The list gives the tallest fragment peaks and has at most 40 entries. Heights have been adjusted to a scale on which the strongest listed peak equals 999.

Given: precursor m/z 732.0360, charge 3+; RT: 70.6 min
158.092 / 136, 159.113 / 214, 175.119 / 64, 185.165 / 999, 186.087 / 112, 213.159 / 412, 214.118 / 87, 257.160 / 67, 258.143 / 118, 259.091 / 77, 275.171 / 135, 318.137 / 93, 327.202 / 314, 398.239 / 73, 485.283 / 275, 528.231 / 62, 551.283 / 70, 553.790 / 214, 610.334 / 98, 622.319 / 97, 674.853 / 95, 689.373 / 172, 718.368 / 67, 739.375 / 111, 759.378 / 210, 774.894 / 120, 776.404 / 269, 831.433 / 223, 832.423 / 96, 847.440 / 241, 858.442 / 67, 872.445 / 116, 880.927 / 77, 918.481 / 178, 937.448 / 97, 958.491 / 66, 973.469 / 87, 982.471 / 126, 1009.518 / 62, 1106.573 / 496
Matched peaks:
y(2): 275.171
y(4): 551.283
y(5): 622.319
y(6): 759.378
y(8): 1009.518
y(9): 1106.573
y(9)²⁺: 553.790
y(10)²⁺: 610.334
y(11)²⁺: 674.853
y(12)²⁺: 739.375
y(13)²⁺: 774.894
y(14)²⁺: 831.433
b(2): 213.159
b(3): 327.202
b(4): 398.239
b(13)²⁺: 718.368
y(2)-H2O: 257.160
y(2)-NH3: 258.143
y(17)-H2O²⁺: 982.471
a(2): 185.165
internal NA-CO: 158.092
internal NA: 186.087
internal VN: 214.118
internal EE: 259.091
Suggested sequence: LVNAC(diox)LAEELPHIHAFEQK
Reliability: highly likely
Runners-up: -
Chemical formula: C97H152N26O30S | Cleavages seen: 14 of 18 | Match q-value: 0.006 | Protein match: BolA-like protein 2 (BOLA2, Q9H3K6) | Residues: 55-73

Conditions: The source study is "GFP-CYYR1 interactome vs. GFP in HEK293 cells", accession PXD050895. Organism(s): Homo sapiens. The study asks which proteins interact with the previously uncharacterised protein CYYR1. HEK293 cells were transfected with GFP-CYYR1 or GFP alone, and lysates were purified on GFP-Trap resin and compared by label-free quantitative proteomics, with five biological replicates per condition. Conditions of this sample: strain: HEK293; material: cell lysate; extract: GFP-Trap affinity pull-down. The protease used was trypsin. Instrument: Q Exactive HF-X, HCD.